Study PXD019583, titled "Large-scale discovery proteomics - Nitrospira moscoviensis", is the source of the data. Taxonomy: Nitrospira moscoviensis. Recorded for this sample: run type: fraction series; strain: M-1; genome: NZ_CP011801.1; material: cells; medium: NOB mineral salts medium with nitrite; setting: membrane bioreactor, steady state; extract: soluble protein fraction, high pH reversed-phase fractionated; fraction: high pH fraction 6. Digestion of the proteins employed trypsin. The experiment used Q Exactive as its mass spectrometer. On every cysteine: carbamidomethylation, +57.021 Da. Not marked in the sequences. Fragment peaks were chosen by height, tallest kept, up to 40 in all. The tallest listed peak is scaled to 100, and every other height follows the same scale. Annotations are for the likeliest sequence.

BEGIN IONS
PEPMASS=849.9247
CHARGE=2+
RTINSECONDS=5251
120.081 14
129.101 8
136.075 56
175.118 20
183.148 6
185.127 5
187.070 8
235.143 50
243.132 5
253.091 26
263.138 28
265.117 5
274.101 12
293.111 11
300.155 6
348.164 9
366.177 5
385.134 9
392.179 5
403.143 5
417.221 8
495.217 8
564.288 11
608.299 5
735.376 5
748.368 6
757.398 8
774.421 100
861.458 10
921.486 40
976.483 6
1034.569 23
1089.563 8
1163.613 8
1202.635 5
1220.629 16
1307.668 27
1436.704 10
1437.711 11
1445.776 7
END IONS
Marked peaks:
- imm. F, 120.081
- imm. Y, 136.075
- y1, 175.118
- internal GE, 187.070
- a2, 235.143
- internal EL, 243.132
- b2, 263.138
- internal YE-28, 265.117
- internal ESG, 274.101
- internal YE, 293.111
- internal GEL, 300.155
- b3, 392.179
- internal ESGE, 403.143
- y3, 417.221
- y4, 564.288
- y6-17, 757.398
- y6, 774.421
- y7, 921.486
- y8, 1034.569
- y9, 1163.613
- y10-18, 1202.635
- y10, 1220.629
- y11, 1307.668
- y12, 1436.704
- y12 13C, 1437.711
Peptide call: VYESGELFPLFQNR [confident]
PTMs: none | Precursor mass error: -3.8 ppm | Matched intensity: 80% | Source protein: HIRAN domain family (NITMOv2_1463, A0A0K2GAB7) | Protein positions: 68-81 | Organism: Nitrospira moscoviensis | Residues whose order the peaks leave open: V1-Y2, P9-L10, Q12-N13